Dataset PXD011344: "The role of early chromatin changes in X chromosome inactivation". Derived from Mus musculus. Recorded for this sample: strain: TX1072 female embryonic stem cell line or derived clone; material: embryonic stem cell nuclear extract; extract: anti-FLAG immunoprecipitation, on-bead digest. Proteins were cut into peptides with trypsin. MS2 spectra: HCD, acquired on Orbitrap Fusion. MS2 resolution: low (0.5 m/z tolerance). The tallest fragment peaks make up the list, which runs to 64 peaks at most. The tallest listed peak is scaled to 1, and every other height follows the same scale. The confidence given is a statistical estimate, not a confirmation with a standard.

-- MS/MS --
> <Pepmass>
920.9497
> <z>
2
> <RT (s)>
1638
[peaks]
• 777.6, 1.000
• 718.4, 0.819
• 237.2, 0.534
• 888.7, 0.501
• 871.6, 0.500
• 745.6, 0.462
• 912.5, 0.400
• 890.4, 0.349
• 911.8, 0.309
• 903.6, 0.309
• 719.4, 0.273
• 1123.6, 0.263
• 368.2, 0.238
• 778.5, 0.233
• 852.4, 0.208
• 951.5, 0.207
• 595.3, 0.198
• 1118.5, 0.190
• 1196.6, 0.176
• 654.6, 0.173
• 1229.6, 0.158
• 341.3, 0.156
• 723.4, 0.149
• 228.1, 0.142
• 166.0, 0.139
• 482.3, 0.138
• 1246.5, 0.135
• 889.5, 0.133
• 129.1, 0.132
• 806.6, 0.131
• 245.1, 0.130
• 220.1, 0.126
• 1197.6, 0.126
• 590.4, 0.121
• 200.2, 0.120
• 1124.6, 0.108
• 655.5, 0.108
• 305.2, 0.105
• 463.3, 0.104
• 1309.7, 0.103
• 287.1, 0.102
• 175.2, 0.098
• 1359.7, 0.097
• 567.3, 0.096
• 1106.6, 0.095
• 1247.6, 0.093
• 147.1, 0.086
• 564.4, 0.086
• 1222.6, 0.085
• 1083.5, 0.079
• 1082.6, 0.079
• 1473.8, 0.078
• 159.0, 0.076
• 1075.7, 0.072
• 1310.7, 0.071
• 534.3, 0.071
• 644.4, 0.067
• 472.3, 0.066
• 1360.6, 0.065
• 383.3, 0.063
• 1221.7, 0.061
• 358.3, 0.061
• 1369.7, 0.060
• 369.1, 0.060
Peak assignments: y1+ at 147.1, y3+ at 305.2, y5+ at 463.3, y6+ at 534.3, y8+ at 718.4, y10+ at 890.4, y12+ at 1118.5, y13+ at 1246.5, y14+ at 1359.7, y15+ at 1473.8, y17++ at 871.6, b2+ at 237.2, b3+ at 368.2, b4+ at 482.3, b5+ at 595.3, b6+ at 723.4, b7+ at 852.4, b8+ at 951.5, b10+ at 1123.6, b12++ at 654.6, y1-H2O+ at 129.1, y3-H2O+ at 287.1, y13-NH3+ at 1229.6, b2-NH3+ at 220.1, b10-NH3+ at 1106.6, a5+ at 567.3, p-H2O++ at 911.8, b3+ 13C at 369.1, y8+ 13C at 719.4, b10+ 13C at 1124.6, y13+ 13C at 1247.6
Proposed sequence: VHMNLQEVGDPSAGTGTK (confidence 99%)
PTMs: none; Monoisotopic mass: 1839.8785 Da; Explained intensity: 53%; Backbone bonds with an ion: 13 of 17; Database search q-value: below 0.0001; Protein's organism: Mus musculus; Measured neutral mass: 1839.885 Da